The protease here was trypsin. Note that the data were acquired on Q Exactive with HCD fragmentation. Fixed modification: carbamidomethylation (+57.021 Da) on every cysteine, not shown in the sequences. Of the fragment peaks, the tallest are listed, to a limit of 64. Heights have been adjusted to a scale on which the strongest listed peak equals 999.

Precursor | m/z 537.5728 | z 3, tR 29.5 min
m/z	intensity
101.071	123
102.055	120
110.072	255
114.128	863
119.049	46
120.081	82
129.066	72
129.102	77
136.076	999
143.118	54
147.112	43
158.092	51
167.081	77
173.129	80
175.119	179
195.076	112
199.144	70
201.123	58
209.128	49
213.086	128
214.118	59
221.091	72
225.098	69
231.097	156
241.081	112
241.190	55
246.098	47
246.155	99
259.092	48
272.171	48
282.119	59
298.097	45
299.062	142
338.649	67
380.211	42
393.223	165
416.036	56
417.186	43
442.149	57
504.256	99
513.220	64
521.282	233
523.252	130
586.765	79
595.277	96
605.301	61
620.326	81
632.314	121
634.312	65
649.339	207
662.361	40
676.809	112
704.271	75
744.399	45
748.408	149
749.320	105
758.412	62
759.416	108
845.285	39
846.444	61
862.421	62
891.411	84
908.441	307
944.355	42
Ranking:
  EEYGSHCVQQFAR	0.99
Chemical formula: C68H99N21O23S
Calculated monoisotopic mass: 1609.6943 Da
Mass error: +1.4 ppm
Matched intensity: 59%
Neutral mass: 1609.697 Da
Stretches of unproven order: G4-S5
Fragment annotation: 101.071 = Q immonium | 102.055 = a1 | 110.072 = H immonium | 120.081 = F immonium | 136.076 = Y immonium | 158.092 = y1-NH3 | 175.119 = y1 | 221.091 = internal YG | 225.098 = internal SH | 231.097 = a2 | 241.081 = b2-H2O | 246.155 = y2 | 259.092 = b2 | 282.119 = internal GSH | 298.097 = internal HC | 393.223 = y3 | 442.149 = internal GSHC | 504.256 = y4-NH3 | 521.282 = y4 | 523.252 = y8(2+) | 586.765 = y10-NH3(2+) | 595.277 = y10(2+) | 632.314 = y5-NH3 | 649.339 = y5 | 676.809 = y11(2+) | 748.408 = y6 | 845.285 = b7-H2O | 891.411 = y7-NH3 | 908.441 = y7 | 944.355 = b8-H2O